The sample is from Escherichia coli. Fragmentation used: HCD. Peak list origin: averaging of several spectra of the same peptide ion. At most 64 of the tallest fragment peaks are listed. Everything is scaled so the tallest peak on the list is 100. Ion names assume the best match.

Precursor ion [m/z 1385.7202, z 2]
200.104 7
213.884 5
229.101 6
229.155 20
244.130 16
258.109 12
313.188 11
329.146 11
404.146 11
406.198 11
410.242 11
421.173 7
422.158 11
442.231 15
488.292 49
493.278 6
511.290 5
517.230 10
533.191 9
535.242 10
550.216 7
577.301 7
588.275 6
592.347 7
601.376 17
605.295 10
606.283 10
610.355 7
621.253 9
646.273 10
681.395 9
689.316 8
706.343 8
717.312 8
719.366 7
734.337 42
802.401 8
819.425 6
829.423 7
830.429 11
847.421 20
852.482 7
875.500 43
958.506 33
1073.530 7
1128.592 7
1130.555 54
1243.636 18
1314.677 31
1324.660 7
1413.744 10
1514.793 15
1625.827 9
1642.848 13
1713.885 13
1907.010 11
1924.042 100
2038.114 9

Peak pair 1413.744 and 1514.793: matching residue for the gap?
The observed gap, 101.049, agrees with the residue mass of threonine (T), 101.048.

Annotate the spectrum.
488.292 [y(4)], 601.376 [y(5) +L], 958.506 [y(9)], 1073.530 [y(10) +D], 1130.555 [y(11) +G], 1243.636 [y(12) +I], 1314.677 [y(13) +A], 1413.744 [y(14) +V], 1514.793 [y(15) +T], 1642.848 [y(16) +Q], 1713.885 [y(17) +A], 1924.042 [y(19) +PL], 313.188 [b(3) +LAQ], 442.231 [b(4) +E], 605.295 [b(5) +Y], 734.337 [b(6) +E], 847.421 [b(7) +I], 1128.592 [b(10) +PLA], 1625.827 [y(16)-NH3], 1907.010 [y(19)-NH3], 717.312 [b(6)-NH3], 577.301 [a(5)], 706.343 [a(6)], 819.425 [a(7)], 200.104 [internal AQ], 229.101 [internal PM], 258.109 [internal QE], 329.146 [internal AQE], 404.146 [internal EYE-H2O], 406.198 [internal YEI], 410.242 [internal PLAQ], 421.173 [internal QEY], 422.158 [internal EYE], 511.290 [internal PLAQT], 535.242 [internal EYEI], 550.216 [internal QEYE], 610.355 [internal PLAQTV]

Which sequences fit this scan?
LAQEYEIPLAQTVAIGDGANDLPMIK, near certain

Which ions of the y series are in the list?
y4, y5, y9, y10, y11, y12, y13, y14, y15, y16, y17 and y19.